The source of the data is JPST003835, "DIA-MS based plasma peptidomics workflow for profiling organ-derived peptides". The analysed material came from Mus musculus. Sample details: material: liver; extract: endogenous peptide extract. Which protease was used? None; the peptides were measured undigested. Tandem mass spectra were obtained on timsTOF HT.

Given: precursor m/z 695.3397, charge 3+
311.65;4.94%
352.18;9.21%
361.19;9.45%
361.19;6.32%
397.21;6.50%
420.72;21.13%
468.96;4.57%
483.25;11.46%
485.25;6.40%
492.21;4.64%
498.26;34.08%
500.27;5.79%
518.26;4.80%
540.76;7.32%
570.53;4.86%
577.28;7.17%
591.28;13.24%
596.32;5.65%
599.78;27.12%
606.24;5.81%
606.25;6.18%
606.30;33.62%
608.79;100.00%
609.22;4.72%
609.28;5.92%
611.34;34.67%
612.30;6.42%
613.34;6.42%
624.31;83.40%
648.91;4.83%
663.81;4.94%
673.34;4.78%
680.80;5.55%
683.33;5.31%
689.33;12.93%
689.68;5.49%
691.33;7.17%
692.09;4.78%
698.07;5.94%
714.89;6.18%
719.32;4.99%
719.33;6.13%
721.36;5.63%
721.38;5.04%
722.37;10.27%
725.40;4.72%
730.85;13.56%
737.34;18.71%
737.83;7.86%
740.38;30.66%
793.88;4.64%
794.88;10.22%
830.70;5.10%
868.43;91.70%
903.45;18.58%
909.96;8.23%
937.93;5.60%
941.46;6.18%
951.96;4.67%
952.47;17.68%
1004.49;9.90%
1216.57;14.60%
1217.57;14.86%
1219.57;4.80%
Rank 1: GSGHVSVPFPDTYEITKSY - 99%
Mods: none | Chemical formula: C95H138N22O31 | Bond coverage: 11 of 18 | Source protein: Signal peptidase complex subunit 3 (Spcs3, Q6ZWQ7) | Protein positions: 162-180 | Species: Mus musculus | Observed mass: 2082.997 Da | Residues whose order the peaks leave open: G1-V7, K17-S18
Fragment matches: y10++ at 608.79 | b9 at 868.43 | b7 at 624.31 | y5 at 611.34 | y4 at 498.26 | b7-H2O at 606.30 | y6 at 740.38 | y10-H2O++ at 599.78 | b14++ at 737.34 | y7 at 903.45 | y10 M+1 at 1217.57 | y10 at 1216.57 | y12++ at 730.85 | b12++ at 591.28 | precursor-H2O+++ at 689.33 | b10++ at 483.25 | y6-H2O at 722.37 | y8 at 1004.49 | b8++ at 361.19 | b8-H2O++ at 352.18 | b11++ at 540.76 | y3 at 397.21 | a7 at 596.32 | b8 at 721.36 | b13-H2O++ at 663.81 | b18++ at 951.96 | b15++ at 793.88